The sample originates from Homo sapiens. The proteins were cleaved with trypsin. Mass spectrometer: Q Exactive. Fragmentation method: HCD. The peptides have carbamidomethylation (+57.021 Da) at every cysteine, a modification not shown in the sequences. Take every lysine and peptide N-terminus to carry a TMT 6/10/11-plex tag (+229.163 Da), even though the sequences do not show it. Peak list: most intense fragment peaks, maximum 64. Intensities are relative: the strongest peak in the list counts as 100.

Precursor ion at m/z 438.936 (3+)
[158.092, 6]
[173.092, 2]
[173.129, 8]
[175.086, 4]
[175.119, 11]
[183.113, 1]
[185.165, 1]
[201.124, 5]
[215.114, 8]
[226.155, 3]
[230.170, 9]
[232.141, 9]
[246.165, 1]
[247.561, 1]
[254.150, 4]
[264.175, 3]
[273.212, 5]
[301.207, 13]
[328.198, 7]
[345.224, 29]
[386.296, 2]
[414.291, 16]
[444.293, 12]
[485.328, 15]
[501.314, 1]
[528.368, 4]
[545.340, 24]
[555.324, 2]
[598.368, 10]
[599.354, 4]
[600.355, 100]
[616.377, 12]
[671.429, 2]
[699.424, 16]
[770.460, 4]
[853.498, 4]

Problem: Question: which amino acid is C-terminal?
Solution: Arginine, R.

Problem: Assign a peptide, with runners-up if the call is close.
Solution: {"ALADVATVLGR": "99%"}

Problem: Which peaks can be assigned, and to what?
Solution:
m/z 600.355: b4
m/z 345.224: y3
m/z 545.340: y5
m/z 699.424: b5
m/z 414.291: b2
m/z 485.328: b3
m/z 301.207: b1
m/z 616.377: y6
m/z 444.293: y4
m/z 175.119: y1
m/z 598.368: y6-H2O
m/z 232.141: y2
m/z 230.170: cleaved tag
m/z 215.114: y2-NH3
m/z 173.129: internal TV-CO
m/z 328.198: y3-NH3
m/z 158.092: y1-NH3
m/z 273.212: a1
m/z 201.124: internal TV
m/z 599.354: y6-NH3
m/z 770.460: b6
m/z 853.498: b7-H2O
m/z 173.092: internal AT
m/z 671.429: a5
m/z 386.296: a2
m/z 183.113: internal TV-H2O

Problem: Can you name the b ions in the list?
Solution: b1, b2, b3, b4, b5 and b6.

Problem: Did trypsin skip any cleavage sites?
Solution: Zero missed sites.

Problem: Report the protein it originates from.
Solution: Nicastrin (NCSTN, Q92542), residues 486 to 496.

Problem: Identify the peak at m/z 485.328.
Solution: The peak at m/z 485.328 comes from b3, that is, the first 3 residues (ALA), charge 1+.